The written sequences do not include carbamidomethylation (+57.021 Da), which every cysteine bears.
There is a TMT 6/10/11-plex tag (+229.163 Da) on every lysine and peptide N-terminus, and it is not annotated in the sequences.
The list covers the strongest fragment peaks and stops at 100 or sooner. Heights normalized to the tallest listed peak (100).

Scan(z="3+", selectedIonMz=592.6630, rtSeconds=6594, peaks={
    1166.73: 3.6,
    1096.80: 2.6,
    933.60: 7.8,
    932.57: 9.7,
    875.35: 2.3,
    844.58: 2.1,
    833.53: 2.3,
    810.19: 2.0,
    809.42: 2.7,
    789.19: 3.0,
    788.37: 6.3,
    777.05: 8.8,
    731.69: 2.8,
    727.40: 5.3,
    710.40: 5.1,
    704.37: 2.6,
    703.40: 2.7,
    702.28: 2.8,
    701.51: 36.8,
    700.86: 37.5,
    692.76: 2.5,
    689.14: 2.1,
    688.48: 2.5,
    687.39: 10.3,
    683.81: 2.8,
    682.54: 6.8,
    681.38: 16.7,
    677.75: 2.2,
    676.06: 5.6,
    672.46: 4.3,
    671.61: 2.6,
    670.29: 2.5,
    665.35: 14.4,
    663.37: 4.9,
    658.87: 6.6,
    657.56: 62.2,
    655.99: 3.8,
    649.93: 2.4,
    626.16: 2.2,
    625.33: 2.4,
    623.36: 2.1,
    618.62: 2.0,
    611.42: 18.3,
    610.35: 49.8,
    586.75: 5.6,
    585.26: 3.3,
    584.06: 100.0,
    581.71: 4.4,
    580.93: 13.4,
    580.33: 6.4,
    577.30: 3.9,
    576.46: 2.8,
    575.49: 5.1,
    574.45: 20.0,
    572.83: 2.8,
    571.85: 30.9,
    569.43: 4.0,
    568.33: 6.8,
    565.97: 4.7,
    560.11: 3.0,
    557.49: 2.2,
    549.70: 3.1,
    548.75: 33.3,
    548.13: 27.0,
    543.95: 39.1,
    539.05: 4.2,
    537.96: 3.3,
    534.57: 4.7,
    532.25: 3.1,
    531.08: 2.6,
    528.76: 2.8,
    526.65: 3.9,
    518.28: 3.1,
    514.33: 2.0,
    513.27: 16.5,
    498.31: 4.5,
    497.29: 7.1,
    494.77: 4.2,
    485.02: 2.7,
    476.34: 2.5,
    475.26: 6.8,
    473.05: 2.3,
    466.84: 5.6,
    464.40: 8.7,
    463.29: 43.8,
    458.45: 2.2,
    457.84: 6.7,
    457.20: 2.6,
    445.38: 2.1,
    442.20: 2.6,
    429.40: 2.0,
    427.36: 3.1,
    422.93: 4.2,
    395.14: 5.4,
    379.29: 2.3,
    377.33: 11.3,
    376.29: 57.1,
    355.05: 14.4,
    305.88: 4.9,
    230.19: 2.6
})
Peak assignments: 376.29 [y1], 463.29 [y2], 610.35 [y3], 681.38 [y4], 494.77 [y7^2+], 497.29 [b3], 568.33 [b4], 625.33 [b5], 788.37 [b6], 932.57 [b8], 548.75 [b9^2+], 584.06 [b10^2+], 657.56 [b11^2+], 700.86 [b12^2+], 663.37 [y4-18], 377.33 [y1 isotope], 464.40 [y2 isotope], 611.42 [y3 isotope], 682.54 [y4 isotope], 789.19 [b6 isotope]
Rank 1: GPLAGYSGYAFSK
How sure: confident, 99%
Modified residues: only the fixed ones
Calculated mass: 1774.9660 Da
Precursor mass error: +0.7 ppm
Explained intensity: 51%
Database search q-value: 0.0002
From protein: Uncharacterized protein (PAPYR_5281, A0ABQ8UHT9)
Location: 53-65
Neutral mass: 1774.967 Da

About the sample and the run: The origin of the sample is Paratrimastix pyriformis. Proteins were proteolysed with trypsin. Instrument: Orbitrap Fusion; fragmentation: CID. Expect fragment mass errors of up to 0.5 m/z.